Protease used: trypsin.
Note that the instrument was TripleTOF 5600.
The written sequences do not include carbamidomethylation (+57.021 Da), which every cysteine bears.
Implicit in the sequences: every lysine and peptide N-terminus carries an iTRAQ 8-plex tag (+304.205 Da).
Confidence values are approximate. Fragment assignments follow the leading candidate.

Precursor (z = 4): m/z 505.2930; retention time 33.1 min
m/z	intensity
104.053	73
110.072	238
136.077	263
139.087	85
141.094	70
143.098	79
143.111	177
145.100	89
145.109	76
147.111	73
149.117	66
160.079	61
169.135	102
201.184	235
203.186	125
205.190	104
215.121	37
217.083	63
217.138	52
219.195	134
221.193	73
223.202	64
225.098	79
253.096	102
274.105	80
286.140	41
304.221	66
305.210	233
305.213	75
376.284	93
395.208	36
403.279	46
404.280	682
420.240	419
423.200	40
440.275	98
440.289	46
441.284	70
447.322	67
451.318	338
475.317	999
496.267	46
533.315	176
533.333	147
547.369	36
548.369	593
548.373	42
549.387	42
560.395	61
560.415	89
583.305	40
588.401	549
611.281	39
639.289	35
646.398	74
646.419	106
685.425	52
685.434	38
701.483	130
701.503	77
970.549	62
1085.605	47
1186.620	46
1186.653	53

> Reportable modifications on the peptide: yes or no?
No, none.

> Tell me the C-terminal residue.
K, that is, lysine.

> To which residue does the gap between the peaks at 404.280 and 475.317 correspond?
Observed difference: 71.037. Matching residue: alanine (A). Residue mass: 71.037.

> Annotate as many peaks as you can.
104.053 imm M | 110.072 imm H | 217.083 internal TD | 274.105 internal TDG | 286.140 internal DGI | 305.213 cleaved tag | 376.284 a1 | 404.280 b1 | 423.200 internal GIDH | 447.322 a2 | 451.318 y1 | 475.317 b2 | 548.369 y2 | 560.415 a3 | 588.401 b3 | 685.434 y3 | 701.483 b4 | 970.549 y6

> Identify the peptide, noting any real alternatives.
#1 VALLMTDGIDHPK (99%)

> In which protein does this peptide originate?
Collagen type XXVIII alpha 1 chain (COL28A1, A0ABI7WG28), residues 156 to 168.

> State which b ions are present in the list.
b1, b2, b3 and b4.